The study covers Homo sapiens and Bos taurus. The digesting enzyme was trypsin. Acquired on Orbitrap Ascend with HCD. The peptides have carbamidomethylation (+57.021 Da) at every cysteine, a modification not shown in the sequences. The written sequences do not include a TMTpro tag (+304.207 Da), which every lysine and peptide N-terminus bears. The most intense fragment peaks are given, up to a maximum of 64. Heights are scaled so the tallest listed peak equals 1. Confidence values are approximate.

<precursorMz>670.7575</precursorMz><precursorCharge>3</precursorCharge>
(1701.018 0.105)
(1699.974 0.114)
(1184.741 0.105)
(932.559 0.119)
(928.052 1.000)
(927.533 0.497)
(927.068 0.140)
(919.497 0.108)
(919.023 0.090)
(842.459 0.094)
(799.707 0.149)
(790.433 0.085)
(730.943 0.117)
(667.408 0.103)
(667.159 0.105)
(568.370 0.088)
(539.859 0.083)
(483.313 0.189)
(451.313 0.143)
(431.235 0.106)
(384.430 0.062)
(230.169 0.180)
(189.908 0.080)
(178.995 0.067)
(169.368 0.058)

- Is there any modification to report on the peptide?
  Negative.

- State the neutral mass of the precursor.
  The neutral mass is 2009.251 Da, from (m/z − 1.00728) × 3.

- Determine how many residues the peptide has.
  It has 10 residues.

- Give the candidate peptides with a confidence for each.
  LKDIGPEVVK, 0.99

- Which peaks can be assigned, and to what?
  451.313 y1+, 483.313 b3++, 539.859 b4++, 568.370 b5++, 730.943 b8++, 932.559 y6+

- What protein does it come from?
  Peroxisomal multifunctional enzyme type 2 (HSD17B4, P51659, Homo sapiens), residues 635 to 644.

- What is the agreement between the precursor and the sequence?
  The expected m/z is 670.7642, making the error -9.9 ppm.